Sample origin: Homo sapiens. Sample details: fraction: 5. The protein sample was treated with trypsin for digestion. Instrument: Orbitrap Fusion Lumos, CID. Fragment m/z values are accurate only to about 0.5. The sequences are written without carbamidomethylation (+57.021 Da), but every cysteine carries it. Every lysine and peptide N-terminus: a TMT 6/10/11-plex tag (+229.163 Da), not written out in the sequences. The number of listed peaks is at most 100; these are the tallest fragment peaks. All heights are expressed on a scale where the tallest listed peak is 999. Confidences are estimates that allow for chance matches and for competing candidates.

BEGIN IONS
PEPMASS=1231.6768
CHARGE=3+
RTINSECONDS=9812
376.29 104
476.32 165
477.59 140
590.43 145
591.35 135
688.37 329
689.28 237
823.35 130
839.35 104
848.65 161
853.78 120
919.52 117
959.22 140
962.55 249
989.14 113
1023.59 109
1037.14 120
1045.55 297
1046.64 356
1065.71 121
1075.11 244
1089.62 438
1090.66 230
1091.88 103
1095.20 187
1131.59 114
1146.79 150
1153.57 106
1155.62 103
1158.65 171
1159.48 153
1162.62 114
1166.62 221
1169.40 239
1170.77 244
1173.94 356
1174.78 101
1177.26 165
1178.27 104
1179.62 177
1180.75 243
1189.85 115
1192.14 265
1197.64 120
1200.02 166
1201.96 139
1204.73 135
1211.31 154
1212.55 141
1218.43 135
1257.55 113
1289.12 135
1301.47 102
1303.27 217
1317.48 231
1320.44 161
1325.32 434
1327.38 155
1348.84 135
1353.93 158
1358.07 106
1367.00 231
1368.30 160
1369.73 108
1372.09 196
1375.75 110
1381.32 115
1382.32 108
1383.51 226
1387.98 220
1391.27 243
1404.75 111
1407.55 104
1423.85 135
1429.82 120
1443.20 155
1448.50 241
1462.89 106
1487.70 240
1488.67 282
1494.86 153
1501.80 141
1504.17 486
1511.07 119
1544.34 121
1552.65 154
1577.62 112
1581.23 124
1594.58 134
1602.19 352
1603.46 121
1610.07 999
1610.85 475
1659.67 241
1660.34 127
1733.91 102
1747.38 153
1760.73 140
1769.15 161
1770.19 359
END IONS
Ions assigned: 376.29 = y1, 590.43 = y3, 848.65 = y5, 919.52 = y6, 1089.62 = y8, 959.22 = y13 2+, 1023.59 = y14 2+, 476.32 = b2, 688.37 = b4, 1045.55 = b7, 1158.65 = b8, 1257.55 = b9, 1173.94 = b16 2+, 1387.98 = b20 2+, 1487.70 = b22 2+, 1501.80 = b11-NH3, 1090.66 = y8 iso1, 1159.48 = b8 iso1
Plausible peptides: {"FVPDLEDIVNFEELVKEEGLAEETLK": "confident, 99%"}
Mods: only the fixed ones
Theoretical neutral mass: 3692.0057 Da
Mass error: +0.8 ppm
Bond coverage: 14 of 25
From protein: WASH complex subunit 4 (WASHC4, Q2M389)
Position in protein: 943-968
Organism: Homo sapiens
Neutral mass: 3692.009 Da
Residues whose order the peaks leave open: F1-V2, P3-D4, L5-D7, N10-E12, L14-K16, G19-L20, T24-L25